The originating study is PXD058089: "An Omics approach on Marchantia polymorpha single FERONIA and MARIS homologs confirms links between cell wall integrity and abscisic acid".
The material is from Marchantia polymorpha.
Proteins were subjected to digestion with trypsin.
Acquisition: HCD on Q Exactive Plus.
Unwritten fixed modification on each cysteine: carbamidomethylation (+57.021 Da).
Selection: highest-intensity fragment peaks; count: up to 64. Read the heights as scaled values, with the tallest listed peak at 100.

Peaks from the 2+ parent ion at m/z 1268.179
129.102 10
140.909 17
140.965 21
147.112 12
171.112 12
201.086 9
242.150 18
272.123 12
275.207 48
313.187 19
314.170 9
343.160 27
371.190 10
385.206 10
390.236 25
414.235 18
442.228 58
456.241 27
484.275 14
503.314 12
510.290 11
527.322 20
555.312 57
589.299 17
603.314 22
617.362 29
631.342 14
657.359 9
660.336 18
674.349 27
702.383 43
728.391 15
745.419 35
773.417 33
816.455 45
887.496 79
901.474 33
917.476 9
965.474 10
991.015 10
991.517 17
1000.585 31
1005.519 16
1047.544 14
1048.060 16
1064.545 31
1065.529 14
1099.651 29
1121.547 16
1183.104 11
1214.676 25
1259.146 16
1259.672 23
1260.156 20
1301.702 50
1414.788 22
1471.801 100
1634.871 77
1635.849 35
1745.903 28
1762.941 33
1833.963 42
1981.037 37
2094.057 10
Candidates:
- VAAAEIFAQYGLSDVIAAQNIDKK (confident, 99%)
Mods: none; Share of listed intensity explained: 78%; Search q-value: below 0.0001; Protein: 6-phosphogluconate dehydrogenase, decarboxylating (Mp_6g16320, A0AAF6BSN3); Neutral mass: 2534.343 Da; Residues whose order the peaks leave open: V1-A2
Peaks accounted for:
y1-H2O	129.102
y1	147.112
b2	171.112
int. AE	201.086
b3	242.150
int. AAE	272.123
y2	275.207
b4	313.187
int. AEI	314.170
int. NID	343.160
int. AAEI	385.206
y3	390.236
a5	414.235
b5	442.228
y4	503.314
b6	555.312
y5	617.362
b7	702.383
y6-NH3	728.391
y6	745.419
b8	773.417
y7	816.455
y8	887.496
b9	901.474
y17^2+	917.476
y18^2+	991.015
y18^2+ iso1	991.517
y9	1000.585
b10	1064.545
y10	1099.651
b11	1121.547
y22^2+	1183.104
y11	1214.676
parent-H2O^2+	1259.146
parent-NH3^2+	1259.672
y12	1301.702
y13	1414.788
y14	1471.801
y15	1634.871
y16-NH3	1745.903
y16	1762.941
y17	1833.963
y18	1981.037